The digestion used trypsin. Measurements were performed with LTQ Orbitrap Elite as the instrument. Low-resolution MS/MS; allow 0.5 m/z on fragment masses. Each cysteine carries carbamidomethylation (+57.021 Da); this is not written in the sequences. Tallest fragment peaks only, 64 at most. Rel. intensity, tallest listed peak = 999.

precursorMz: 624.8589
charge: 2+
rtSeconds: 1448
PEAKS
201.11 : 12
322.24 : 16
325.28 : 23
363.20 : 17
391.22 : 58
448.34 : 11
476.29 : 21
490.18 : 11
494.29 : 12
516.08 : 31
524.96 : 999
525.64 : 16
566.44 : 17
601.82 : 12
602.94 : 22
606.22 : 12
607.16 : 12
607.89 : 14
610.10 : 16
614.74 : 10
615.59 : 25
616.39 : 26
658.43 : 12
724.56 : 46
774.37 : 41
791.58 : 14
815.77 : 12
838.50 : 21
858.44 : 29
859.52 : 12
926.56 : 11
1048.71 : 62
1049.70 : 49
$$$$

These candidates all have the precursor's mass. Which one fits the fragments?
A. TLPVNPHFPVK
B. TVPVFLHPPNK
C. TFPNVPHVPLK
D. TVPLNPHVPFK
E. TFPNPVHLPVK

(D)
Matches among the b and y ions: 5 for A, 5 for B, 0 for C, 11 for D and 0 for E.

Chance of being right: 99%
What each peak is:
391.22,y3
724.56,y6
838.50,y7
476.29,y8(2+)
1048.71,y9
524.96,y9(2+)
858.44,b8
859.52,b8 isotope
1049.70,y9 isotope